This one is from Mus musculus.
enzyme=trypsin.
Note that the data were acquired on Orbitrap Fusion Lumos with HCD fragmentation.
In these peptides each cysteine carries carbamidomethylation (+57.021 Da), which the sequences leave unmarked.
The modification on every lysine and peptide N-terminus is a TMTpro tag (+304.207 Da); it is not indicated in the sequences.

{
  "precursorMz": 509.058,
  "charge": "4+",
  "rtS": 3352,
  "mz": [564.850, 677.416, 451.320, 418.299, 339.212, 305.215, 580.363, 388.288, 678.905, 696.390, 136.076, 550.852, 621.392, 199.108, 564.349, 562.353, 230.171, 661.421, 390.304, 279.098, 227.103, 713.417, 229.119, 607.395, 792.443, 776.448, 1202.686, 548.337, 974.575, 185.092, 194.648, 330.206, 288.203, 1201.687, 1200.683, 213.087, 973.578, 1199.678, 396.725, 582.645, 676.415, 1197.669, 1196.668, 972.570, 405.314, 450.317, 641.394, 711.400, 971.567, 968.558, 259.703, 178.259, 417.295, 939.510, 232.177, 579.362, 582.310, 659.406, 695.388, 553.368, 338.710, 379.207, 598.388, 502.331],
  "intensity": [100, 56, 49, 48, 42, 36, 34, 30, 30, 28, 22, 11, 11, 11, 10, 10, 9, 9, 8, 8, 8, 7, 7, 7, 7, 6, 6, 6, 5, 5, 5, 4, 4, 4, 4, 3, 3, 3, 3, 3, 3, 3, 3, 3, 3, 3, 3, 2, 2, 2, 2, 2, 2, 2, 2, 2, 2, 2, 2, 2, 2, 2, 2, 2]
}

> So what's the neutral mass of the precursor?
2032.203 Da, which is the difference m/z − 1.00728 multiplied by 4.

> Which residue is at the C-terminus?
K = lysine.

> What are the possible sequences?
  LYDKIDPEK (99%)

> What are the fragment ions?
136.08 [Y immonium], 185.09 [int DP-CO], 199.11 [int PE-CO], 213.09 [int DP], 227.10 [int PE], 229.12 [int ID], 279.10 [int YD], 305.22 [tag ion], 330.21 [y3-H2O++], 339.21 [y3++], 390.30 [a1], 396.73 [y4++], 418.30 [b1], 451.32 [y1], 548.34 [int DK], 553.37 [a2], 562.35 [y2-H2O], 564.85 [b4++], 580.36 [y2], 621.39 [b5++], 659.41 [y3-H2O], 661.42 [int DKI], 677.42 [y3], 678.91 [b6++], 696.39 [b3], 711.40 [int YDK], 776.45 [int DKID], 792.44 [y4]

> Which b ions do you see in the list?
b1, b3, b4, b5 and b6.

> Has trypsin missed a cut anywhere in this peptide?
1 left uncut: after K4.

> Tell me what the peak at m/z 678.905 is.
The peak at m/z 678.905 is assigned to b6++, which represents the first 6 residues (LYDKID), charge 2+.

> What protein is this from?
Acyl carrier protein, mitochondrial (Ndufab1, Q9CR21), residues 89 to 97.